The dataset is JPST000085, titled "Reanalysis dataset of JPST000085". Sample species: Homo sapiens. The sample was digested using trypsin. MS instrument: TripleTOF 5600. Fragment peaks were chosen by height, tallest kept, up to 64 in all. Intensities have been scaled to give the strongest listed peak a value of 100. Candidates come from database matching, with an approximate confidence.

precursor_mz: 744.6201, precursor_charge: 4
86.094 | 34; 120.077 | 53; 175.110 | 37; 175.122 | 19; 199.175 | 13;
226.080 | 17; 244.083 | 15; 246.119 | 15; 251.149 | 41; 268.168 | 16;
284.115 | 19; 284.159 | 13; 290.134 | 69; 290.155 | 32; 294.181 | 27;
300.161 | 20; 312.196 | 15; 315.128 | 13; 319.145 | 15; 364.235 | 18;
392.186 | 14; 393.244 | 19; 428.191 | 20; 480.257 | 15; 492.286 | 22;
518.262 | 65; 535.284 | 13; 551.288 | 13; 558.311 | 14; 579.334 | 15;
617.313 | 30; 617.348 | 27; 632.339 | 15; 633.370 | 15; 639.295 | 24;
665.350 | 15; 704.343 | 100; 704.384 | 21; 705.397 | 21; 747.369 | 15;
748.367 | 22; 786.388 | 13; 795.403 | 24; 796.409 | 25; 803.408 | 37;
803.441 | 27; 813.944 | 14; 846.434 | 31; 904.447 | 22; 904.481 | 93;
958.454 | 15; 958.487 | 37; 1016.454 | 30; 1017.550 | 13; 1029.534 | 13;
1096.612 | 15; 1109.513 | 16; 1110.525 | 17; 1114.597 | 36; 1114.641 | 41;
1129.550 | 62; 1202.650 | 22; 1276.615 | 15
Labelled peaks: 175.122: y1+ +R; 518.262: y4+ +IDD; 617.313: y5+ +V; 803.441: y7+ +VS; 904.481: y8+ +T; 1017.550: y9+ +L; 1114.597: y10+ +P; 251.149: b2+ +LH; 364.235: b3+ +L; 492.286: b4+ +Q; 579.334: b5+ +S; 795.403: b7+ +TD; 958.454: b8+ +Y; 1276.615: b11+ +GNF; 300.161: y5-H2O++; 786.388: y7-NH3+; 1096.612: y10-H2O+; 315.128: int(ANE); 86.094: L/I immonium; 796.409: b7+ isotope
Proposed peptide: LHLQSTDYGNFLANEASPLTVSVIDDR (confidence 0.99)
Formula: C130H203N35O45 | Mass error: -5.4 ppm | Share of listed intensity explained: 34% | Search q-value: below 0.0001 | Organism: Homo sapiens | Precursor neutral mass: 2974.451 Da